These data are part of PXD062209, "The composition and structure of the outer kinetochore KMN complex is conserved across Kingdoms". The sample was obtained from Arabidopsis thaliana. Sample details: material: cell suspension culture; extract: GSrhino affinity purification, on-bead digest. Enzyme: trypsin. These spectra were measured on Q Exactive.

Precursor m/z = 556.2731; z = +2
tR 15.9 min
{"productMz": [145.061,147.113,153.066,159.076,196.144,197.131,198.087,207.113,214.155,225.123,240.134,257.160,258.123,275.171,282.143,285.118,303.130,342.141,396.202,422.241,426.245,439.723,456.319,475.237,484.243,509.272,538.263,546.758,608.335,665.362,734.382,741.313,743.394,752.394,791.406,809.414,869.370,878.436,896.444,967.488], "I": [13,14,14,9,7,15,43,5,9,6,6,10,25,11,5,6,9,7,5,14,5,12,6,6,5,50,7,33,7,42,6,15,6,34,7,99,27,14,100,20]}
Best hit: GSASGSGVSFQK [almost certain, 99%]
Molecular formula: C46H74N14O18 | Matched intensity: 74%
Fragment annotation:
m/z 147.113: y1
m/z 275.171: y2
m/z 422.241: y3
m/z 509.272: y4
m/z 608.335: y5
m/z 665.362: y6
m/z 752.394: y7
m/z 809.414: y8
m/z 896.444: y9
m/z 967.488: y10
m/z 484.243: y10^2+
m/z 145.061: b2
m/z 303.130: b4
m/z 257.160: y2-H2O
m/z 734.382: y7-H2O
m/z 791.406: y8-H2O
m/z 396.202: y8-H2O^2+
m/z 878.436: y9-H2O
m/z 439.723: y9-H2O^2+
m/z 475.237: y10-H2O^2+
m/z 198.087: b3-H2O
m/z 285.118: b4-H2O
m/z 342.141: b5-H2O
m/z 159.076: int SA